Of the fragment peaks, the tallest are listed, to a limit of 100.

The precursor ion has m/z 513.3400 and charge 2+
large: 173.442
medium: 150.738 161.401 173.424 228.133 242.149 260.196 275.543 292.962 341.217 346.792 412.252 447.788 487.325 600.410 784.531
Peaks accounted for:
mz,ion
242.15,b2
260.20,y2
341.22,int ILN
487.33,y4
600.41,y5
784.53,y7
Possible identities: {"IQAILNILK": "99%"}
Mods: none
Elemental formula: C48H88N12O12
Intensity explained: 27%
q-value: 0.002
Source protein: Transcriptional regulator, DeoR family (CD630_21110, Q185Q0)
Protein positions: 7-15
Neutral mass: 1024.665 Da
Order taken from the database: I1-Q2, A3-I4, N6-I7, L8-K9

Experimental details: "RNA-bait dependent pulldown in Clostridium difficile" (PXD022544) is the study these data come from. The biological source of the sample is Clostridioides difficile 630. Sample details: strain: 630; material: cell lysate; extract: RNA-bait pull-down eluate (streptavidin beads). The sample was digested using trypsin. Run on Orbitrap Fusion, fragmented with HCD.